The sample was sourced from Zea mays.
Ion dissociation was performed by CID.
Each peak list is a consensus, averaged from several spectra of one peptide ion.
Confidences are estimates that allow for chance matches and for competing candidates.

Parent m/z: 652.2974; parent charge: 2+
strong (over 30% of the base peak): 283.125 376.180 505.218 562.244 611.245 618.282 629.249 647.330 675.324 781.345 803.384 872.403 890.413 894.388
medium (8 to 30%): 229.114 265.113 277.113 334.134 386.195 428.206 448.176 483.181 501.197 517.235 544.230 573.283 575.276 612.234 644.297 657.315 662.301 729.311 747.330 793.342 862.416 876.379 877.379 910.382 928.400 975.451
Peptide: DLFEGIQSMTY
Reliability: confident, 99%
Other contenders: none in contention
Molecular formula: C58H86N12O20S; Theoretical neutral mass: 1302.5802 Da; Share of listed intensity explained: 78%; Order not shown by the fragments: D1-L2, T10-Y11
Ion assignments: b2 229.114 | y2-H2O 265.113 | int(FE) 277.113 | y2 283.125 | int(FEG) 334.134 | b3 376.180 | int(GIQS) 386.195 | int(EGIQ) 428.206 | int(QSMT) 448.176 | y4-H2O 483.181 | y4 501.197 | b4 505.218 | b5-H2O 544.230 | b5 562.244 | y5-H2O 611.245 | y5-NH3 612.234 | y5 629.249 | a6 647.330 | b6-H2O 657.315 | b6 675.324 | y7-H2O 781.345 | b7 803.384 | a8 862.416 | b8-H2O 872.403 | b8 890.413 | y8-H2O 910.382 | y8 928.400